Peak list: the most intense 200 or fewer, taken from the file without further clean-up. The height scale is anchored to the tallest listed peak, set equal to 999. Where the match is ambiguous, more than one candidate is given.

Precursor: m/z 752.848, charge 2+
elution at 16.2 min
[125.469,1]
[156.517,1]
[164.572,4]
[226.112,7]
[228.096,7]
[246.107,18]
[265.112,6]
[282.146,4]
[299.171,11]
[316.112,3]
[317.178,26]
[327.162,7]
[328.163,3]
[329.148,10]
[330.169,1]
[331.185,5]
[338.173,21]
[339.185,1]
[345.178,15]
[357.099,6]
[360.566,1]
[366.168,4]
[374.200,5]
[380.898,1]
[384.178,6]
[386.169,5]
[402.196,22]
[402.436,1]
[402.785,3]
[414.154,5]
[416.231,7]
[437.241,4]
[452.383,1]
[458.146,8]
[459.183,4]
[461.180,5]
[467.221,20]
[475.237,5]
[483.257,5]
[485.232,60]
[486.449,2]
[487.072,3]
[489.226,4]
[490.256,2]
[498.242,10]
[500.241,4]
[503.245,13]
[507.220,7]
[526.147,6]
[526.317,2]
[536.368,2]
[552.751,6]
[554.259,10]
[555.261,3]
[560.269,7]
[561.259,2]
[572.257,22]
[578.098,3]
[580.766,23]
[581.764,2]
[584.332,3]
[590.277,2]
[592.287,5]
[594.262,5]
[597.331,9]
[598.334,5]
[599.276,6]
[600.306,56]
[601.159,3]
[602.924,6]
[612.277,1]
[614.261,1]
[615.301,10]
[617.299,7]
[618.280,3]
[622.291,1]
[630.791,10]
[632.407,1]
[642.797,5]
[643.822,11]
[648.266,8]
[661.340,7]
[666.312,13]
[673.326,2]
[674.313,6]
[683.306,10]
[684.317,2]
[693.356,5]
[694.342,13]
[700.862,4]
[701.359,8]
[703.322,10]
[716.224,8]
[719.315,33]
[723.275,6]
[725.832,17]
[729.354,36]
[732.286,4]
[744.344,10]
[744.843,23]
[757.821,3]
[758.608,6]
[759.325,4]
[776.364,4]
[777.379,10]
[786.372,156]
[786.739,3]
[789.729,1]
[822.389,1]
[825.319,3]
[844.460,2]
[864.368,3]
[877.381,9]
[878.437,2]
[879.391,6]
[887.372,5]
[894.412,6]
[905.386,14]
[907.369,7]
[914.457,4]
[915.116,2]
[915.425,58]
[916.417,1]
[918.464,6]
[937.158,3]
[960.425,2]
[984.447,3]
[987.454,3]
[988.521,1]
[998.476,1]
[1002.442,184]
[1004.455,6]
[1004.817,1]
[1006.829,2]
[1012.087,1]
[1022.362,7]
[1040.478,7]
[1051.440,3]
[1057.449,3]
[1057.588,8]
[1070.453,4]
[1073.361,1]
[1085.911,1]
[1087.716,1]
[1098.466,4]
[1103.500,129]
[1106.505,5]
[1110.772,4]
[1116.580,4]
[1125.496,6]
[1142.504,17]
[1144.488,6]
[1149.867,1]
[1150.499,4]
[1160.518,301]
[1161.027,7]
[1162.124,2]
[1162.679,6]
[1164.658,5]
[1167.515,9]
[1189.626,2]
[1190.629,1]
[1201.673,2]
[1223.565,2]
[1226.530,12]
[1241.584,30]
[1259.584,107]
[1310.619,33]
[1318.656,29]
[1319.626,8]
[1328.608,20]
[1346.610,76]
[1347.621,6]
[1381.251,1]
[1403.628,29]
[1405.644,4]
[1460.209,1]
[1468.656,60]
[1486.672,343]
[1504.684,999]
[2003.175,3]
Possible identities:
- TGSVGTSEGEYVYR | 99%
Chemical formula: C64H97N17O25 | Monoisotopic mass: 1503.6842 Da | Share of listed intensity explained: 69% | Bond coverage: 12 of 13 | Order not fixed by the main ion series: Y13-R14
Labelled peaks:
mz,ion
228.10,b3-H2O
246.11,b3
316.11,int. EGE
317.18,a4
327.16,b4-H2O
328.16,b4-H2O 13C
345.18,b4
374.20,a5
402.20,b5
437.24,y3
485.23,b6-H2O
503.25,b6
572.26,b7-H2O
580.77,y10++
590.28,b7
600.31,y4
719.32,b8
729.35,y5
744.34,prec-NH3++
786.37,y6
877.38,a10
887.37,b10-H2O
905.39,b10
915.43,y7
984.45,y8-H2O
1002.44,y8
1103.50,y9
1142.50,y10-H2O
1160.52,y10
1167.52,b12
1241.58,y11-H2O
1259.58,y11
1328.61,y12-H2O
1346.61,y12
1347.62,y12 13C
1403.63,y13
1504.68,prec

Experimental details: The sample analysed here came from Periconia digitata. Conditions of this sample: strain: Y3 (CNCM I-4278); material: mycelium. The sample was digested using trypsin. Mass spectrometer used: timsTOF Pro.